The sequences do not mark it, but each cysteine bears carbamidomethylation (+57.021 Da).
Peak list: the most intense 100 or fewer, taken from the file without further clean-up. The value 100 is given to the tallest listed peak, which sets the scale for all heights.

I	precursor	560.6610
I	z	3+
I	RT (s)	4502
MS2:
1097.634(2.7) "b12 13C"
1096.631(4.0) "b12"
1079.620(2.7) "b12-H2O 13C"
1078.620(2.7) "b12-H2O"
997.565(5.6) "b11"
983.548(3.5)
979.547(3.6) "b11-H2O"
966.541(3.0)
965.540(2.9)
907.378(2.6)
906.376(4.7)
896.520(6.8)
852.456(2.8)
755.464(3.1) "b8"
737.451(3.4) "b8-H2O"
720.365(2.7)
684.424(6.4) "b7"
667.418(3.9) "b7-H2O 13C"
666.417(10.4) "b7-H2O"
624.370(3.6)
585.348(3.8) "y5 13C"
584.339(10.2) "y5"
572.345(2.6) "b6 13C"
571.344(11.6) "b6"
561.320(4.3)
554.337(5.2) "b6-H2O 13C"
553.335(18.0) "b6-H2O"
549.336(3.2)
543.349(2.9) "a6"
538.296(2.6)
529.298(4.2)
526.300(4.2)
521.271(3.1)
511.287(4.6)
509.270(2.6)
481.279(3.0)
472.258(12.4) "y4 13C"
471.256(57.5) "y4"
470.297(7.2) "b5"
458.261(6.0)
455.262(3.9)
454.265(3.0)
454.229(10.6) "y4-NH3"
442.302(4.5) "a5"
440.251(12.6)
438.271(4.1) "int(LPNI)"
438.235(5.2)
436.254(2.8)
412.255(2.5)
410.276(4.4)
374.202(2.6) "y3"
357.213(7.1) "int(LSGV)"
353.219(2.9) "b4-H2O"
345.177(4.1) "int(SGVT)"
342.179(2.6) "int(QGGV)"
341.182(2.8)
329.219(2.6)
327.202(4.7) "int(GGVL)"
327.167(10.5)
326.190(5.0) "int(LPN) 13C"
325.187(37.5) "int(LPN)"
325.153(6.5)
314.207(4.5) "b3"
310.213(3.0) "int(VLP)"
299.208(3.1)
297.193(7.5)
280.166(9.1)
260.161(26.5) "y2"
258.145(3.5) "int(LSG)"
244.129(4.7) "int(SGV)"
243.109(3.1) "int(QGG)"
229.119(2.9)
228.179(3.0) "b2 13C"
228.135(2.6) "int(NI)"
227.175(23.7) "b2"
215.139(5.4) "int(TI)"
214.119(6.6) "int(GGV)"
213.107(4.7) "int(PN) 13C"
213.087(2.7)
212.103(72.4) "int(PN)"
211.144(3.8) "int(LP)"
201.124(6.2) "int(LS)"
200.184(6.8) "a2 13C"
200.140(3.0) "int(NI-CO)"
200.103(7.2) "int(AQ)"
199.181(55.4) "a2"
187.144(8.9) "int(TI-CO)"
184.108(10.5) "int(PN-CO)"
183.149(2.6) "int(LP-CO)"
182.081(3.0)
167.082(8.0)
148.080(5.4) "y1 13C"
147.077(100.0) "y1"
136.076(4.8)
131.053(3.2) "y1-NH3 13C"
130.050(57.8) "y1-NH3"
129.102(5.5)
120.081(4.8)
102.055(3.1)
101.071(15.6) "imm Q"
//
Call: LLSGVTIAQGGVLPNIQ
Reliability: 99%
Modifications: none | Monoisotopic mass: 1678.9618 Da | Error: -0.4 ppm | Intensity explained: 80% | Backbone bonds with an ion: 12 of 16 | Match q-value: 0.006 | Neutral mass: 1678.961 Da | Cleavage: one end was not made by the enzyme | Order not shown by the fragments: G4-V5, Q9-G11

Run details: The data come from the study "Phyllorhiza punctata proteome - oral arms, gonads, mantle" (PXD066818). The sample: organism: Phyllorhiza punctata; material: gonads; setting: aquarium-maintained adults. Cleaved with trypsin. The instrument used was Q Exactive HF.